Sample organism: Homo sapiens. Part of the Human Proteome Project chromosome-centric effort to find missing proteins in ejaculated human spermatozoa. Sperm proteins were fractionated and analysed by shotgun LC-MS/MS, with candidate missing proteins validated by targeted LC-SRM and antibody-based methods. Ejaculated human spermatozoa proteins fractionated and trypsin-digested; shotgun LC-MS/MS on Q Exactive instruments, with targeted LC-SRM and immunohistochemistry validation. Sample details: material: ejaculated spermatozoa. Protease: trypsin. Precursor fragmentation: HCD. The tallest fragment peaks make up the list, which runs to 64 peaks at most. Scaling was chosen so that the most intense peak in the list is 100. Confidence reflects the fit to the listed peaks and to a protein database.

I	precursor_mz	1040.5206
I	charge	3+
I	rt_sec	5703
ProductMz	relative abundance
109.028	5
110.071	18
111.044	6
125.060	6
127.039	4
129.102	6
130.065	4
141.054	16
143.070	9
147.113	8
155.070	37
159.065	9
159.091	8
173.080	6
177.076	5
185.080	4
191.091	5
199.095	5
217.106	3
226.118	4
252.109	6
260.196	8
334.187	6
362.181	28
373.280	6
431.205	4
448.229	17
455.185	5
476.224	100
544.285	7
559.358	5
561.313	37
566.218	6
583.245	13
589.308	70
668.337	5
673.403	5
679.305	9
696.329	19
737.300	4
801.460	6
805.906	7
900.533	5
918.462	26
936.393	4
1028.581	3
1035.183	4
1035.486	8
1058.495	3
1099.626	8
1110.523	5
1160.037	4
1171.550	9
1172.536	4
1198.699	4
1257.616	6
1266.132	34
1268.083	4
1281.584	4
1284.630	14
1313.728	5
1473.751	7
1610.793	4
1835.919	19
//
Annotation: {"147.113": "y1+", "260.196": "y2+", "373.280": "y3+", "559.358": "y4+", "673.403": "y5+", "801.460": "y6+", "900.533": "y7+", "1028.581": "y8+", "1099.626": "y9+", "1198.699": "y10+", "1313.728": "y11+", "1473.751": "y12+", "1610.793": "y13+", "805.906": "y13++", "1835.919": "y15+", "918.462": "y15++", "1266.132": "y21++", "362.181": "b3+", "476.224": "b4+", "589.308": "b5+", "1171.550": "b10+", "1284.630": "b11+", "1110.523": "b19++", "1160.037": "b20++", "129.102": "y1-H2O+", "1257.616": "y21-NH3++", "173.080": "b3-NH3++", "334.187": "a3+", "448.229": "a4+", "561.313": "a5+", "226.118": "PQ internal", "252.109": "HN internal", "455.185": "PENN internal", "583.245": "PENNQ internal", "696.329": "PENNQI internal", "737.300": "PQHC[+57.0215]DV internal", "110.071": "imm H", "159.091": "imm W"}
Putative IDs: {"[-17.0265]-QLHNIPENNQIPQHC[+57.0215]DVAQVQNWLLK": "firm"}
Elemental formula: C137H211N41O41S | Monoisotopic mass: 3118.5407 Da | Organism: Homo sapiens